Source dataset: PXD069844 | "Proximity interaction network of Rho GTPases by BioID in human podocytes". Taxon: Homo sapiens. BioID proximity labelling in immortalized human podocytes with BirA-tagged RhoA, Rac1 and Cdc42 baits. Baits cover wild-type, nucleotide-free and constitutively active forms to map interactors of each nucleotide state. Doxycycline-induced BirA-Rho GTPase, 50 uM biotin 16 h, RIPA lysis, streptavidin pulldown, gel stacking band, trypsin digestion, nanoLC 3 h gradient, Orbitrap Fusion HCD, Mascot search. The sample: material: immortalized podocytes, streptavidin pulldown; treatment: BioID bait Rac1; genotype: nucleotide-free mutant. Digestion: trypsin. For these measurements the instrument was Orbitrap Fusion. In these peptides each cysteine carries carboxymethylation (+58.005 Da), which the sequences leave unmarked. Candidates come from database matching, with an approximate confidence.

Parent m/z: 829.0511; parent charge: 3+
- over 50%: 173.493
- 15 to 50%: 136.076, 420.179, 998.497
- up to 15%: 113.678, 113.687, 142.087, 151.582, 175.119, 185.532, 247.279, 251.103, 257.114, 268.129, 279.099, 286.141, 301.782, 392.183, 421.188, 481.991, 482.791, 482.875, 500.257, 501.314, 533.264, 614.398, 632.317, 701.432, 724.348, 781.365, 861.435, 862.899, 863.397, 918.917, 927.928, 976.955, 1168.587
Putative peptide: (ac)-VDYIVEYDYDAVHDDELTIR 0.99
Theoretical neutral mass: 2484.1333 Da
Mass error: -0.7 ppm
Share of listed intensity explained: 51%
Bond coverage: 10 of 19
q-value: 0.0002
Observed mass: 2484.131 Da
Residues the ladder does not order: V5-E6, D8-D10, A11-V12, D14-I19
Ion assignments:
| m/z | ion |
|---|---|
| 136.076 | immonium Y |
| 142.087 | b1 |
| 175.119 | y1 |
| 251.103 | internal DY-CO |
| 257.114 | b2 |
| 279.099 | internal DY |
| 286.141 | internal DAV |
| 392.183 | a3 |
| 420.179 | b3 |
| 533.264 | b4 |
| 781.365 | y13(2+) |
| 861.435 | y7 |
| 862.899 | y14(2+) |
| 863.397 | y14(2+) 13C |
| 918.917 | y15-NH3(2+) |
| 976.955 | y16(2+) |
| 998.497 | y8 |
| 1168.587 | y10 |